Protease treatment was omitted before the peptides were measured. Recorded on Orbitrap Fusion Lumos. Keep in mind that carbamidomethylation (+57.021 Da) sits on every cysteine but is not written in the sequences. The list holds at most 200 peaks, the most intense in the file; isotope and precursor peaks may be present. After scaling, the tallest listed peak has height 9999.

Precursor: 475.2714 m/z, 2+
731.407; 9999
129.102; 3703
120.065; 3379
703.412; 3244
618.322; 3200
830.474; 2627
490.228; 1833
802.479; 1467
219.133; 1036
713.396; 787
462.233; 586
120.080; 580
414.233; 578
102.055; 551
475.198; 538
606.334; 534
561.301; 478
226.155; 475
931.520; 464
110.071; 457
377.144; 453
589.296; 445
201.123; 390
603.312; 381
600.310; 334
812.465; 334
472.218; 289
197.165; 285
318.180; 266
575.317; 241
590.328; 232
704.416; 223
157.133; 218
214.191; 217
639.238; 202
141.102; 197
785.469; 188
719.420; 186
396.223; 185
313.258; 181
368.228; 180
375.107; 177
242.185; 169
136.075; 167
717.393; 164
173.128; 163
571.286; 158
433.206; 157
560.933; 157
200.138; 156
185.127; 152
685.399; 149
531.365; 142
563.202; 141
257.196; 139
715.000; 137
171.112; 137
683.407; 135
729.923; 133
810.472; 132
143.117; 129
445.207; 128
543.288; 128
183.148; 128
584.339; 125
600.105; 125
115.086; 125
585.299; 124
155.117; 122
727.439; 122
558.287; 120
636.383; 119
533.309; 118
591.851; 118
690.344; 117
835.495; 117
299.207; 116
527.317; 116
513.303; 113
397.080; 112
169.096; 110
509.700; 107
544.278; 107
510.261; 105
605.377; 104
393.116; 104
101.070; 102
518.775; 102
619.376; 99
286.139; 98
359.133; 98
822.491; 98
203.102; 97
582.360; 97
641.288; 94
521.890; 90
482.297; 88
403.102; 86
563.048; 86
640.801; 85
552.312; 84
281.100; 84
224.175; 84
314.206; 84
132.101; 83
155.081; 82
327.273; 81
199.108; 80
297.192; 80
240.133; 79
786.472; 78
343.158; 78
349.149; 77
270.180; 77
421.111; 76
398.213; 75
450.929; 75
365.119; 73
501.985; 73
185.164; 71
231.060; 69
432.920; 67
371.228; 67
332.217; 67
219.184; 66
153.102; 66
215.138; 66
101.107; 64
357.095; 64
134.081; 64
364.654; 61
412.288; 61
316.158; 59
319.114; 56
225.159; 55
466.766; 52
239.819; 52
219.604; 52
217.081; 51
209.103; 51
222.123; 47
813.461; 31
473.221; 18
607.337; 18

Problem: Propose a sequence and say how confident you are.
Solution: KIGDFGLVT
ID confidence: 99%
Alternatives: none

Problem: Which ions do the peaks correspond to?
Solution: 101.107 a1, 102.055 y1-H2O, 120.065 y1, 120.080 imm F, 143.117 internal-IG-CO, 171.112 internal-IG, 199.108 b4-NH3 2+, 201.123 y2-H2O, 214.191 a2, 219.133 y2, 224.175 b2-H2O, 225.159 b2-NH3, 242.185 b2, 270.180 internal-GLV, 286.139 internal-IGD, 299.207 b3, 314.206 y3-H2O, 318.180 internal-FGL, 332.217 y3, 371.228 y4-H2O, 377.144 internal-GDFG, 396.223 b4-H2O, 414.233 b4, 433.206 internal-IGDF, 533.309 a5, 543.288 b5-H2O, 544.278 b5-NH3, 561.301 b5, 590.328 a6, 600.310 b6-H2O, 618.322 b6, 690.344 y7-H2O, 703.412 a7, 704.416 a7 13C, 713.396 b7-H2O, 731.407 b7, 802.479 a8, 812.465 b8-H2O, 813.461 b8-H2O 13C, 830.474 b8